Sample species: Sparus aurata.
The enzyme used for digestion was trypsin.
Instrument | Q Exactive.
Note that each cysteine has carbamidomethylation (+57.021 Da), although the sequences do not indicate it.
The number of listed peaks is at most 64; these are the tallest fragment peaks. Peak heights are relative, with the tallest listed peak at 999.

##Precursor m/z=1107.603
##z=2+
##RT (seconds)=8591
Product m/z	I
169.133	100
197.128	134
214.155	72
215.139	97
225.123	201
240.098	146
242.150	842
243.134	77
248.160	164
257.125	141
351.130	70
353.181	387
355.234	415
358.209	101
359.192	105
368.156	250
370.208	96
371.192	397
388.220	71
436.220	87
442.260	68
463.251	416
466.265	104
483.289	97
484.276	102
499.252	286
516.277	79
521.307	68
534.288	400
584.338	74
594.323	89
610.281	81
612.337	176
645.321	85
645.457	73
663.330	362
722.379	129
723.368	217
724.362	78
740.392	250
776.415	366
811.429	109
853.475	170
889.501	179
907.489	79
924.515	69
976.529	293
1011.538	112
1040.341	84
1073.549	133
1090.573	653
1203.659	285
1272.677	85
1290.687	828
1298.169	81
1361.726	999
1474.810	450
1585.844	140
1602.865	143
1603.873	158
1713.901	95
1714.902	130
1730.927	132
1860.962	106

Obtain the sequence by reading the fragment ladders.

From precursor m/z 1107.603 and charge 2+, the neutral mass comes to 2213.191 Da.

y ladder, starting at 19.018 for water plus a proton, read from the C-terminus:
y2 248.160: +229.142 = tentatively K + T, order unknown
y4 463.251: +215.091 = tentatively N + T, or Q + S, order unknown
y5 534.288: +71.037 = A
y6 663.330: +129.042 = E
y7 776.415: +113.085 = L/I
y8 889.501: +113.086 = L/I
y9 976.529: +87.028 = S
y10 1090.573: +114.044 = N
y11 1203.659: +113.086 = L/I
y12 1290.687: +87.028 = S
y13 1361.726: +71.039 = A
y14 1474.810: +113.084 = L/I
y15 1602.865: +128.055 = Q
y16 1730.927: +128.062 = Q
The last y ion falls 483.27 short of MH+, which corresponds to an open gap

From a start of one proton (1.007), the b ions read from the N-terminal end:
b2 242.150: +241.143 = tentatively L/I + Q, order unknown
b3 355.234: +113.084 = L/I
b4 484.276: +129.042 = E
b5 612.337: +128.061 = Q
b6 740.392: +128.055 = Q
b7 853.475: +113.083 = L/I
b8 924.515: +71.040 = A
b9 1011.538: +87.023 = S

Result: <241.143>LEQQLASLNSLLEA<215.091><229.142>, incomplete where a mass is shown. L stands for leucine or isoleucine, which have the same mass.

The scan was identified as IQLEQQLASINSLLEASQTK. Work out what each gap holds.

Gap 241.143 -> IQ (241.143)
Gap 215.091 -> SQ (215.091)
Gap 229.142 -> TK (229.143)
Calculated mass 2213.190 Da; observed 2213.191 Da.

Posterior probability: 0.99
Assigned peaks: y(13) (1361.726), b(2) (242.150), y(12) (1290.687), y(10) (1090.573), y(14) (1474.810), y(4) (463.251), b(3) (355.234), y(5) (534.288), internal-QLE (371.192), internal-QLE-H2O (353.181), y(7) (776.415), y(6) (663.330), y(9) (976.529), internal-QLEQ (499.252), y(11) (1203.659), b(6) (740.392), b(6)-NH3 (723.368), b(2)-NH3 (225.123), y(8) (889.501), b(5) (612.337), b(7) (853.475), y(2) (248.160), y(15) M+1 (1603.873), y(15) (1602.865), internal-QQ (257.125), y(15)-NH3 (1585.844), y(10)-NH3 (1073.549), y(16) (1730.927), y(16)-NH3 M+1 (1714.902), b(6)-H2O (722.379), b(9) (1011.538), y(3)-NH3 (359.192), b(4)-H2O (466.265), b(4) (484.276), y(3)-H2O (358.209), internal-LE-CO (215.139), internal-QQL (370.208), y(16)-NH3 (1713.901), b(5)-H2O (594.323), y(12)-H2O (1272.677), y(6)-H2O (645.321), b(8)-NH3 (907.489), y(5)-H2O (516.277), internal-LE (243.134), a(5) (584.338), a(2) (214.155), b(8) (924.515)